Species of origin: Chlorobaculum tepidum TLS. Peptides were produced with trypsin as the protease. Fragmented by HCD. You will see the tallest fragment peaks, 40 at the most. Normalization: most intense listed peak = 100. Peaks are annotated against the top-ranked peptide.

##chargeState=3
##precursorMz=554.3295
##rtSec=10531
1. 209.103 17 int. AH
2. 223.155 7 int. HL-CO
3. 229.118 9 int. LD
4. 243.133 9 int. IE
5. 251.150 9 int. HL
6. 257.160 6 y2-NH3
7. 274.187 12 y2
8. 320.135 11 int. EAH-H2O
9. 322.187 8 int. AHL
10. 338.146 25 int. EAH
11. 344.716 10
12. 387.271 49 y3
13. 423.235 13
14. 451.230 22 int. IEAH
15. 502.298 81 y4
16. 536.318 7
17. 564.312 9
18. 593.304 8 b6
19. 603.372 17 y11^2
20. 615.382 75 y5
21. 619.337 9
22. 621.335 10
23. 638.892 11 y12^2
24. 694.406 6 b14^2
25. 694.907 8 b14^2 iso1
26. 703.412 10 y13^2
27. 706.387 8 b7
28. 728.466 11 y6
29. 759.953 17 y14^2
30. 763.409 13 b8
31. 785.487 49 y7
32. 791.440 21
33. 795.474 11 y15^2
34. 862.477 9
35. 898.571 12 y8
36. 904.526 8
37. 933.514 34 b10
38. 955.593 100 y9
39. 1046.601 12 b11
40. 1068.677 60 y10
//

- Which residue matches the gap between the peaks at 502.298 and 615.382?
  A residue mass of 113.084, that of leucine or isoleucine (L/I), matches the observed gap of 113.084.

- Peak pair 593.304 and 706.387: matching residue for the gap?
  That is a gap of 113.083, so it matches leucine or isoleucine (L/I) (residue mass 113.084).

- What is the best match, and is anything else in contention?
  AAIEAHLGLGLLDIVR
Confidence: 99%

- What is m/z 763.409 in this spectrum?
  The peak at m/z 763.409 is the ion b8, which here means the first 8 residues (AAIEAHLG), charge 1+.